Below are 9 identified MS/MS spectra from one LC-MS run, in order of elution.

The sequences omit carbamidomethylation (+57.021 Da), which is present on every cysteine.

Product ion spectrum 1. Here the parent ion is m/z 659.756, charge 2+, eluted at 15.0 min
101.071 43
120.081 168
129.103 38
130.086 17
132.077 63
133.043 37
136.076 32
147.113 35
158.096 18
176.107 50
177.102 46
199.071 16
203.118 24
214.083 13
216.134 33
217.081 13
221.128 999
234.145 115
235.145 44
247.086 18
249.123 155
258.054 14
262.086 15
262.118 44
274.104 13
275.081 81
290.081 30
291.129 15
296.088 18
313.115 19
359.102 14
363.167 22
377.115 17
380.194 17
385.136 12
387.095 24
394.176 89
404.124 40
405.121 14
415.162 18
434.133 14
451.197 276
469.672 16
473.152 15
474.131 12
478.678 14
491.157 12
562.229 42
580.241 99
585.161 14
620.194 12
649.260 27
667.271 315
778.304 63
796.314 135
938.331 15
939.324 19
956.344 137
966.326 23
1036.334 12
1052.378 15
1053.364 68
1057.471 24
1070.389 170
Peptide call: TFNCESEGCSK [0.99]
PTMs: only the fixed ones
Molecular formula: C51H79N15O22S2
Explained intensity: 85%
Peaks accounted for:
120.08  F immonium
129.10  y1-H2O
130.09  y1-NH3
133.04  C(cam) immonium
147.11  y1
199.07  int(ES-H2O)
216.13  y2-H2O
217.08  int(ES)
221.13  a2
234.15  y2
247.09  int(NC-CO)
249.12  b2
262.09  int(CE-CO)
262.12  int(FN)
274.10  int(SEG)
275.08  int(NC)
290.08  int(CE)
359.10  int(CES-H2O)
363.17  b3
377.12  int(CES)
394.18  y3
404.12  int(NCE)
434.13  int(SEGC)
451.20  y4
469.67  y8-H2O++
478.68  y8++
491.16  int(NCES)
562.23  y5-H2O
580.24  y5
649.26  y6-H2O
667.27  y6
778.30  y7-H2O
796.31  y7
938.33  y8-H2O
939.32  y8-NH3
956.34  y8
1052.38  y9-H2O
1053.36  y9-NH3
1070.39  y9

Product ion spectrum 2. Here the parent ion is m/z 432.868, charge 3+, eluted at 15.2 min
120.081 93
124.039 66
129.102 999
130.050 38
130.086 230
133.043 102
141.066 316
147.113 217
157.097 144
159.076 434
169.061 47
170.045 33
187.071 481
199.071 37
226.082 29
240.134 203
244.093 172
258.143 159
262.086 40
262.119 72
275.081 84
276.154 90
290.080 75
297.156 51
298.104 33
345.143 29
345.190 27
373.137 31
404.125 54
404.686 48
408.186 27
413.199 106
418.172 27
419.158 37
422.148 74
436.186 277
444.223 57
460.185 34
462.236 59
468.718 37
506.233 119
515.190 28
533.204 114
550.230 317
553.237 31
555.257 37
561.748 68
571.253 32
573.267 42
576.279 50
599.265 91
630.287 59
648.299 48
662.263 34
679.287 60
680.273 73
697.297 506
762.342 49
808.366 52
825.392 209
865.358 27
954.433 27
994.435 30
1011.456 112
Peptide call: VGEGEKFNCEK [0.99]
PTMs: only the fixed ones
Molecular formula: C54H85N15O20S
Explained intensity: 81%
Peaks accounted for:
120.08  F immonium
129.10  a2
130.09  y1-NH3
133.04  C(cam) immonium
147.11  y1
157.10  b2
159.08  int(GE-CO)
169.06  int(GE-H2O)
187.07  int(GE)
226.08  int(GEG-H2O)
244.09  int(GEG)
258.14  a3
262.09  int(CE-CO)
262.12  int(FN)
275.08  int(NC)
276.15  y2
290.08  int(CE)
373.14  int(GEGE)
404.13  int(NCE)
404.69  y6-NH3++
413.20  y6++
418.17  y3-H2O
419.16  y3-NH3
422.15  int(FNC)
436.19  y3
462.24  int(GEKF)
468.72  y7-H2O++
506.23  y8++
533.20  y4-NH3
550.23  y4
561.75  y9-H2O++
599.27  y10++
679.29  y5-H2O
680.27  y5-NH3
697.30  y5
808.37  y6-NH3
825.39  y6
954.43  y7
994.44  y8-NH3
1011.46  y8

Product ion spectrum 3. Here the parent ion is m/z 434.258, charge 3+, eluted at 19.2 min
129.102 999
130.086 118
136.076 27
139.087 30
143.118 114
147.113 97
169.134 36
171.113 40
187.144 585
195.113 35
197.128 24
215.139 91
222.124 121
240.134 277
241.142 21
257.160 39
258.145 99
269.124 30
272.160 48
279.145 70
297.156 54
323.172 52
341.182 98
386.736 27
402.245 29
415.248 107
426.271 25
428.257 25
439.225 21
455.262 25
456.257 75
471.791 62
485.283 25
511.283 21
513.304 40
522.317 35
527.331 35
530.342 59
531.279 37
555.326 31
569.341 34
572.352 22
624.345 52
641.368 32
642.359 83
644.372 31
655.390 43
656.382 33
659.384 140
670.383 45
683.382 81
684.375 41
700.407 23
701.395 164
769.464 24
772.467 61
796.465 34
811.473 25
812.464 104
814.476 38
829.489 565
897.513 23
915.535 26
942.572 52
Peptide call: EKTLGLERVQK [0.99]
PTMs: none
Molecular formula: C56H101N17O18
Explained intensity: 60%
Peaks accounted for:
129.10  y1-H2O
130.09  y1-NH3
147.11  y1
240.13  b2-H2O
257.16  y4-NH3++
258.15  b2
272.16  int(TLG)
341.18  b3-H2O
386.74  y6++
415.25  y7++
428.26  precursor-H2O+++
455.26  b8-H2O++
456.26  int(GLER)
471.79  y8++
511.28  b5-H2O
513.30  y9-H2O++
522.32  y9++
530.34  y4
641.37  y5-H2O
642.36  y5-NH3
659.38  y5
772.47  y6
811.47  y7-H2O
812.46  y7-NH3
829.49  y7
942.57  y8

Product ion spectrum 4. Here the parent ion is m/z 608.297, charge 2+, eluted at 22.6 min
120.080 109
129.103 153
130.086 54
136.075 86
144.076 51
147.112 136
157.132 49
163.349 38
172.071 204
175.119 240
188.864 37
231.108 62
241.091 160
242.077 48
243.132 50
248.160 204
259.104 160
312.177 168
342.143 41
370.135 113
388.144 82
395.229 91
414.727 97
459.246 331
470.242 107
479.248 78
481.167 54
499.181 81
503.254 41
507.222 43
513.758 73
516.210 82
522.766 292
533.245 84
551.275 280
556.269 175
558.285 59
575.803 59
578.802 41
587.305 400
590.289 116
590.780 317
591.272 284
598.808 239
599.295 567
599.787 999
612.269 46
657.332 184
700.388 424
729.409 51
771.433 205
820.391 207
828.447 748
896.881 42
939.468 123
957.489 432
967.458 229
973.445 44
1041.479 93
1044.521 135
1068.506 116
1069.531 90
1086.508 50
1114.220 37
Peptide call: NGSEGALQFHR [0.99]
PTMs: none
Molecular formula: C51H78N18O17
Explained intensity: 65%
Peaks accounted for:
120.08  F immonium
144.08  a2
172.07  b2
175.12  y1
231.11  a3
241.09  b3-H2O
242.08  b3-NH3
259.10  b3
312.18  y2
370.14  b4-H2O
388.14  b4
414.73  y7++
459.25  y3
470.24  y8-H2O++
479.25  y8++
499.18  b6-NH3
513.76  y9-H2O++
516.21  b6
522.77  y9++
551.28  y10++
587.31  y4
599.30  precursor-H2O++
599.79  precursor-NH3++
700.39  y5
771.43  y6
828.45  y7
957.49  y8
1041.48  b10
1044.52  y9

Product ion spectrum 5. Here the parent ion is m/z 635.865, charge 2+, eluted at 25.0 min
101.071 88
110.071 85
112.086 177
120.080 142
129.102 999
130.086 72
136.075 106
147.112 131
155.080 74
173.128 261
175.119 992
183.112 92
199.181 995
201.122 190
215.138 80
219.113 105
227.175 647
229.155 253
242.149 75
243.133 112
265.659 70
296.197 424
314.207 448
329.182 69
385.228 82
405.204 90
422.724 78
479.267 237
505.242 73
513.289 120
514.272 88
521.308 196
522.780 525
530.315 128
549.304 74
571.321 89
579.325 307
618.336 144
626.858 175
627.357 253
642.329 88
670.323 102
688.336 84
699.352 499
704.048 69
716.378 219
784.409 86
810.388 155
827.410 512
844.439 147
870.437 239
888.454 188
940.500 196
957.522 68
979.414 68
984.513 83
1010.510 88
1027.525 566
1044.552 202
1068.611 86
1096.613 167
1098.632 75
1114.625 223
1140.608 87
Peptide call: LLSLQGEQARR [0.99]
PTMs: none
Molecular formula: C53H95N19O17
Explained intensity: 68%
Peaks accounted for:
101.07  Q immonium
112.09  R-NH3 immonium
173.13  int(LS-CO)
175.12  y1
183.11  int(LS-H2O)
199.18  a2
201.12  int(LS)
227.18  b2
242.15  int(LQ)
296.20  b3-H2O
314.21  b3
329.18  int(SLQ)
385.23  y3-NH3
422.72  y7++
479.27  y8++
513.29  y4-NH3
514.27  y9-NH3++
522.78  y9++
530.32  y4
579.33  y10++
626.86  precursor-H2O++
627.36  precursor-NH3++
642.33  y5-NH3
699.35  y6-NH3
716.38  y6
827.41  y7-NH3
844.44  y7
940.50  b9
957.52  y8
1027.53  y9-NH3
1044.55  y9
1068.61  a10
1096.61  b10
1140.61  y10-NH3

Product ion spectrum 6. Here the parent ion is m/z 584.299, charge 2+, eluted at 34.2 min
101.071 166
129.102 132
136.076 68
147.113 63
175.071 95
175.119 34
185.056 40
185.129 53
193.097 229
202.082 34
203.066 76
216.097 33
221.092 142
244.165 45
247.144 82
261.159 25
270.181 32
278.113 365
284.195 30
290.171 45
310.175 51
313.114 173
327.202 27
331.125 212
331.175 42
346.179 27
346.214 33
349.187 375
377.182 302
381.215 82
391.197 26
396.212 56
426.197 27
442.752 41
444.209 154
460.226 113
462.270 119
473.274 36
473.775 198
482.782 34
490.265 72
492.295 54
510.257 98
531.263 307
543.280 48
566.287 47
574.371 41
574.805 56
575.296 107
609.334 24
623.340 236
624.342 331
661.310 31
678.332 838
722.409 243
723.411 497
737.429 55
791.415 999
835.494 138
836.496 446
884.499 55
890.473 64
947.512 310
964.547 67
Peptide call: GYGVIFANGNR [0.99]
PTMs: none
Molecular formula: C52H78N16O15
Explained intensity: 50%
Peaks accounted for:
136.08  Y immonium
175.12  y1
193.10  a2
221.09  b2
261.16  int(IF)
270.18  int(GVI)
278.11  b3
346.18  y3
349.19  a4
377.18  b4
396.21  y7++
460.23  y4
462.27  a5
490.27  b5
531.26  y5
575.30  precursor-H2O++
661.31  y6-NH3
678.33  y6
791.42  y7
947.51  y9

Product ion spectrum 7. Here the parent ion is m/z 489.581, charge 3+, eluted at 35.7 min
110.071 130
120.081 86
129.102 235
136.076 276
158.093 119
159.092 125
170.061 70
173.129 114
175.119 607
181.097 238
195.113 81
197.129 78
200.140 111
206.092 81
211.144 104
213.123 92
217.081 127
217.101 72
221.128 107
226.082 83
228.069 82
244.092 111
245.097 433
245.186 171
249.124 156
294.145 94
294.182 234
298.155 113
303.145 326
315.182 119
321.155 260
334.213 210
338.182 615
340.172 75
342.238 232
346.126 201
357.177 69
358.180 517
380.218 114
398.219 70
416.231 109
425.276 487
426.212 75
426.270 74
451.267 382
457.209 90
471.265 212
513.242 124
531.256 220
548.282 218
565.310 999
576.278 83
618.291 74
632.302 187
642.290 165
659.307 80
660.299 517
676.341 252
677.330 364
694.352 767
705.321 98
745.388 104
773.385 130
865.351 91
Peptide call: KWSEEIENLYR [0.99]
PTMs: none
Molecular formula: C66H99N17O21
Explained intensity: 56%
Peaks accounted for:
136.08  Y immonium
158.09  b2++
159.09  W immonium
175.12  y1
217.08  int(SE)
226.08  int(EN-H2O)
244.09  int(EN)
298.16  b2-NH3
315.18  b2
321.16  y2-NH3
338.18  y2
346.13  int(SEE)
357.18  int(IEN)
451.27  y3
513.24  b4-H2O
531.26  b4
548.28  y4-NH3
565.31  y4
632.30  a5
642.29  b5-H2O
660.30  b5
676.34  y5-H2O
677.33  y5-NH3
694.35  y5
745.39  a6
773.39  b6

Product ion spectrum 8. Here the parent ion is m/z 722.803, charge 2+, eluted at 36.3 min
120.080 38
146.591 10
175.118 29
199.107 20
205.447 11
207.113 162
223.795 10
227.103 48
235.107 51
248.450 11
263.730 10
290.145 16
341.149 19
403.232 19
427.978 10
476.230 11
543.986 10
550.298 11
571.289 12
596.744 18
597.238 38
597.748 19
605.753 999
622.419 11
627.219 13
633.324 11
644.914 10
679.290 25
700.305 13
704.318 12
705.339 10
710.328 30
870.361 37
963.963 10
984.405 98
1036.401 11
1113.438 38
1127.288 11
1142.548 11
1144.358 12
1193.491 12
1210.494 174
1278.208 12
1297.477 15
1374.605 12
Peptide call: SFPENCCFLDR [0.99]
PTMs: only the fixed ones
Molecular formula: C61H89N17O20S2
Explained intensity: 85%
Peaks accounted for:
120.08  F immonium
175.12  y1
199.11  int(PE-CO)
207.11  a2
227.10  int(PE)
235.11  b2
290.15  y2
403.23  y3
550.30  y4
596.74  y9-H2O++
597.24  y9-NH3++
605.75  y9++
679.29  y10++
710.33  y5
870.36  y6
984.41  y7
1113.44  y8
1210.49  y9

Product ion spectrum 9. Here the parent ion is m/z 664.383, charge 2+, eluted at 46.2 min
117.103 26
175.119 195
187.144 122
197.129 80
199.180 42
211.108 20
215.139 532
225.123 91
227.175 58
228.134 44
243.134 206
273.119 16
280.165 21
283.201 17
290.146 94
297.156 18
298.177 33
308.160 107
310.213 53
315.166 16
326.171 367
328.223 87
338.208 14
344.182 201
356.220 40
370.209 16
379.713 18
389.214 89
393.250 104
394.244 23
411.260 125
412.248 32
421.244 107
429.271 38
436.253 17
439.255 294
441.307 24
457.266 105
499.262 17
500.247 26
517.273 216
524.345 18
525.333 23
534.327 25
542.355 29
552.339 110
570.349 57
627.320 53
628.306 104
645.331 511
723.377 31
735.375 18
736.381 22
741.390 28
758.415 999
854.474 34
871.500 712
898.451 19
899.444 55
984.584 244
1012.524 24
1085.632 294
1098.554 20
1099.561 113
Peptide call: ELTLLLQQVDR [0.99]
PTMs: none
Molecular formula: C58H102N16O19
Explained intensity: 83%
Peaks accounted for:
175.12  y1
199.18  int(LL-CO)
215.14  a2
225.12  b2-H2O
227.18  int(LL)
228.13  int(QV)
243.13  b2
273.12  y2-NH3
290.15  y2
310.21  int(LTL-H2O)
326.17  b3-H2O
328.22  int(LTL)
344.18  b3
370.21  int(LQQ)
379.71  y6++
389.21  y3
429.27  a4
436.25  y7++
439.26  b4-H2O
441.31  int(LTLL)
457.27  b4
499.26  y4-H2O
500.25  y4-NH3
517.27  y4
542.36  a5
552.34  b5-H2O
570.35  b5
627.32  y5-H2O
628.31  y5-NH3
645.33  y5
741.39  y6-NH3
758.42  y6
854.47  y7-NH3
871.50  y7
984.58  y8
1085.63  y9

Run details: The sample: run type: standard. Peptide fragmentation: HCD. Origin: chemical peptide synthesis.